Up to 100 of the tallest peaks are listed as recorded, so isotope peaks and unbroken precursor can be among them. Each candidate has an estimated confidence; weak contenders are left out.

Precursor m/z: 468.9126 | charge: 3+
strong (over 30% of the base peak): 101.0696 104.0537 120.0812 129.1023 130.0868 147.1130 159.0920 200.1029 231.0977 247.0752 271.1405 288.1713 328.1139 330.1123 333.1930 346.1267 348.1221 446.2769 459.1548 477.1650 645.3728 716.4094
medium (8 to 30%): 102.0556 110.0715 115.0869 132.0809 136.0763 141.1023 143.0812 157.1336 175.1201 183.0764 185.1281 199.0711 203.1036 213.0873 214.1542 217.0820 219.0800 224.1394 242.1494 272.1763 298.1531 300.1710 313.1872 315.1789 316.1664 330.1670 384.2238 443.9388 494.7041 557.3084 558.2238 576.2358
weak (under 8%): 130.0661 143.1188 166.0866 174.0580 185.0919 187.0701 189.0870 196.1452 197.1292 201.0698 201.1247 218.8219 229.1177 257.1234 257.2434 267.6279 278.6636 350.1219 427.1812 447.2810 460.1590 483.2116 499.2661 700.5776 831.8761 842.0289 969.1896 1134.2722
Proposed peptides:
1) MDTEVLAAQLWK	99%
Modifications: none
Formula: C63H101N15O19S
Intensity explained: 81%
Measured neutral mass: 1403.716 Da
Stretches of unproven order: M1-D2, A8-Q9
Ions assigned: 147.1130 is y(1), 333.1930 is y(2), 446.2769 is y(3), 645.3728 is y(5), 716.4094 is y(6), 247.0752 is b(2), 348.1221 is b(3), 477.1650 is b(4), 576.2358 is b(5), 129.1023 is y(1)-18, 130.0868 is y(1)-17, 316.1664 is y(2)-17, 557.3084 is y(4)-17, 330.1123 is b(3)-18, 459.1548 is b(4)-18, 558.2238 is b(5)-18, 219.0800 is a(2), 115.0869 is int(AA-28), 143.0812 is int(AA), 157.1336 is int(LA-28), 185.1281 is int(LA), 189.0870 is int(DT-28), 199.0711 is int(DT-18), 200.1029 is int(AQ), 201.1247 is int(EV-28), 203.1036 is int(TE-28), 213.0873 is int(TE-18), 214.1542 is int(QL-28), 217.0820 is int(DT), 229.1177 is int(EV), 231.0977 is int(TE), 242.1494 is int(QL), 271.1405 is int(AAQ), 272.1763 is int(LW-28), 300.1710 is int(LW), 313.1872 is int(AQL), 328.1139 is int(DTE-18), 330.1670 is int(TEV), 346.1267 is int(DTE), 384.2238 is int(LAAQ), 499.2661 is int(AQLW), 101.0696 is imm(Q), 102.0556 is imm(E), 104.0537 is imm(M), 159.0920 is imm(W), 447.2810 is y(3)+i, 460.1590 is b(4)-18+i

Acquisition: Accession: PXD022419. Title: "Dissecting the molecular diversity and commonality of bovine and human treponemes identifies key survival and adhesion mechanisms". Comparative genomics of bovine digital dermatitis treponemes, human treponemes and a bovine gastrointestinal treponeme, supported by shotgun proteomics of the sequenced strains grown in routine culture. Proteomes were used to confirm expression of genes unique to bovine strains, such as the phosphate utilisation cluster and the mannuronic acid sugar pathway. For digestion, trypsin was used. Tandem mass spectra were obtained on Q Exactive.